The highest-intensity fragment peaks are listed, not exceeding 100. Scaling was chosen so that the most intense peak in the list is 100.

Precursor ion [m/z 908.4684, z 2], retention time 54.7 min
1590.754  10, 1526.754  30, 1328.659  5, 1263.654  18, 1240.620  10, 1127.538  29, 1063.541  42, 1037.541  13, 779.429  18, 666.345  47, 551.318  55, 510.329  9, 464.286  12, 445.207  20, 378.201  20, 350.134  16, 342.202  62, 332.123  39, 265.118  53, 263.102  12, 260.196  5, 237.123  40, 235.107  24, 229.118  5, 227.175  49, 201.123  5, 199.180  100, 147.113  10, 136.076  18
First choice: LIDFSLSNM[Oxidation]IN[Deamidated]SGFLK - 99%
PTMs: oxidation on M9 and deamidation on N11
Elemental formula: C82H130N18O26S
Precursor error: +5.4 ppm
Explained intensity: 72%
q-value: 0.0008
Neutral mass: 1814.922 Da
Order taken from the database: F4-S5, S7-M9, G13-F14
Explained peaks:
a2 199.18
b3 342.20
y5 551.32
b2 227.18
y6 666.35
y10-CH4SO 1063.54
internal DFS-H2O 332.12
y10 1127.54
internal FS 235.11
y7 779.43
y12-CH4SO 1263.65
internal DFS 350.13
y4 464.29
internal DF 263.10
y1 147.11
y11 1240.62
internal SL 201.12
internal ID 229.12
y2 260.20

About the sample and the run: Proteins were digested with trypsin. Spectra from Q Exactive HF.